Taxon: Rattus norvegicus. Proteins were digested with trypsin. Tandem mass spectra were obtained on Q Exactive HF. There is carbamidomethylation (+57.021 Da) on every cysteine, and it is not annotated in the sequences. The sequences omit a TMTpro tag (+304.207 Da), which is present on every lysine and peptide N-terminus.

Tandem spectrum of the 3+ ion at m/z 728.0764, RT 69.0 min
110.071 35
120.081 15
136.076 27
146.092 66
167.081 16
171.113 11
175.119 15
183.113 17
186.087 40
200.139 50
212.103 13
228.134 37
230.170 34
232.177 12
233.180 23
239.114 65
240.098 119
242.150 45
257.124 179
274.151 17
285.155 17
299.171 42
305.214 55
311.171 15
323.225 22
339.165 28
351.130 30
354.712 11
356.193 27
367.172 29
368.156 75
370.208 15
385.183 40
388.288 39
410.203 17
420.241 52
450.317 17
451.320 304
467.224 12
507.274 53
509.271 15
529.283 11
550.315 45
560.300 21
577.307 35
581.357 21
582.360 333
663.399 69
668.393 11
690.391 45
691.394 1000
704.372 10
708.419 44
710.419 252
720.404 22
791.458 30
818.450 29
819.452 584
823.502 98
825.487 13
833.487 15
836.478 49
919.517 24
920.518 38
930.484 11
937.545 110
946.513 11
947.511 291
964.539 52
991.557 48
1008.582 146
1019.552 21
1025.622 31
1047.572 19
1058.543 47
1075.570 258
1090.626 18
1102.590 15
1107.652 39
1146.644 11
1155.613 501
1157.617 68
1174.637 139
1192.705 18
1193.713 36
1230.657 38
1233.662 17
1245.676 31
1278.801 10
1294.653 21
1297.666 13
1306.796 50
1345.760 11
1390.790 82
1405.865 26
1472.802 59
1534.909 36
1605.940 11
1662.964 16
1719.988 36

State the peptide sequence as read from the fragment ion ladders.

Neutral precursor mass: 2181.207 Da, from m/z 728.0764 at charge 3+.

y ladder (C-terminus first), start = water + proton (19.018):
y1 451.320: +432.302 = K(+304.21)
y2 582.360: +131.040 = M
y3 710.419: +128.059 = Q
y4 823.502: +113.083 = L/I
y5 937.545: +114.043 = N
y6 1008.582: +71.037 = A
y7 1107.652: +99.070 = V
Difference between MH+ and the last y ion: 1074.56 = an unassigned stretch

Starting from a proton (1.007), the b series reads from the N-terminus:
b1 420.241: +419.234 = D with the terminal +304.21
b2 507.274: +87.033 = S
b4 691.394: +184.120 = possibly A + L/I (order not shown)
b5 819.452: +128.058 = Q
b6 947.511: +128.059 = Q
b7 1075.570: +128.059 = Q
b8 1174.637: +99.067 = V
b9 1245.676: +71.039 = A
b11 1472.802: +227.126 = possibly A + R, or L/I + N, or Q + V (order not shown)
Last b ion to MH+ minus water: 691.40 = an unassigned stretch

Sequence with mass gaps: DS<184.120>QQQVANLQMK. L stands for leucine or isoleucine, which have the same mass.

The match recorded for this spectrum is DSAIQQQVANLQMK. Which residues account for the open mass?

AI weighs 184.121, for the gap of 184.120.
Calculated mass 2181.207 Da; observed 2181.207 Da.

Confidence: confident
Identified fragments: [(691.394, "b4"), (819.452, "b5"), (582.360, "y2"), (451.320, "y1"), (947.511, "b6"), (1075.570, "b7"), (710.419, "y3"), (257.124, "int QQ"), (1008.582, "y6"), (1174.637, "b8"), (937.545, "y5"), (823.502, "y4"), (663.399, "a4"), (1157.617, "b8-NH3"), (1472.802, "b11"), (305.214, "whole tag"), (507.274, "b2"), (420.241, "b1"), (200.139, "int QV-CO"), (991.557, "y6-NH3"), (1058.543, "b7-NH3"), (550.315, "a3"), (242.150, "int IQ"), (299.171, "int QVA"), (186.087, "int AN"), (385.183, "int QQQ"), (1107.652, "y7"), (920.518, "y5-NH3"), (228.134, "int QV"), (1245.676, "b9"), (791.458, "a5"), (356.193, "int QQV"), (919.517, "a6"), (560.300, "b3-H2O"), (1047.572, "a7"), (1090.626, "y7-NH3"), (285.155, "int VAN"), (370.208, "int IQQ"), (930.484, "b6-NH3"), (1146.644, "a8"), (171.113, "int VA")]